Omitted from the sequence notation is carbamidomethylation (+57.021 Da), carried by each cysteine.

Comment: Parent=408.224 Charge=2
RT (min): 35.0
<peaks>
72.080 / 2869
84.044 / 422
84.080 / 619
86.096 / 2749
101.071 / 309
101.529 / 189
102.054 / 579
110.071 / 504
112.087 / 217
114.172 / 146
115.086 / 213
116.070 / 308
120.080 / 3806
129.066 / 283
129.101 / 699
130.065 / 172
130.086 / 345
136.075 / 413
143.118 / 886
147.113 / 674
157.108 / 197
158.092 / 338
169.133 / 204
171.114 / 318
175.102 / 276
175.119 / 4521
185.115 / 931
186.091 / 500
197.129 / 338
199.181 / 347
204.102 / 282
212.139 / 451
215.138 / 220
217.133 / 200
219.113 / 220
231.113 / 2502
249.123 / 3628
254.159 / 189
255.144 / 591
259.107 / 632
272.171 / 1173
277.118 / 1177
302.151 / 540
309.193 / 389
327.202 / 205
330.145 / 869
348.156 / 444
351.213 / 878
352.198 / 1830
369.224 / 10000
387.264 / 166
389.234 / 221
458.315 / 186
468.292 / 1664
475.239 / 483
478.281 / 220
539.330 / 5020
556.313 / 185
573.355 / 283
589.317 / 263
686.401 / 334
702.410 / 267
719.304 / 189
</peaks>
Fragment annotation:
y1 +R	175.119
y2 +P	272.171
y3 +P	369.224
y4 +V	468.292
y5 +A	539.330
y6 +F	686.401
b2 +EF	277.118
b3 +A	348.156
y1-H2O	157.108
y1-NH3	158.092
y2-H2O	254.159
y2-NH3	255.144
y3-H2O	351.213
y3-NH3	352.198
b2-H2O	259.107
b3-H2O	330.145
a1	102.054
a2	249.123
int(AV-CO)	143.118
int(VP-CO)	169.133
int(AV)	171.114
int(VP)	197.129
int(FA)	219.113
Imm-V	72.080
Imm-E-H2O	84.044
Imm-R-NH3	112.087
Imm-F	120.080
Candidate: EFAVPPR
ID confidence: confident
Lower-ranked matches: none in contention
PTMs: none
Molecular formula: C38H58N10O10
Calculated mass: 814.4337 Da
Share of listed intensity explained: 72%
From protein: Uncharacterized protein (TGME49_309600, A0A125YR84)
Residues: 842-848
Neutral mass: 814.433 Da
Residues whose order the peaks leave open: none

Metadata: This one is from Toxoplasma gondii ME49. Sample details: strain: ME49; extract: in-gel tryptic digest. Protein cleavage by trypsin. The mass spectrometer used for acquisition was Orbitrap Eclipse.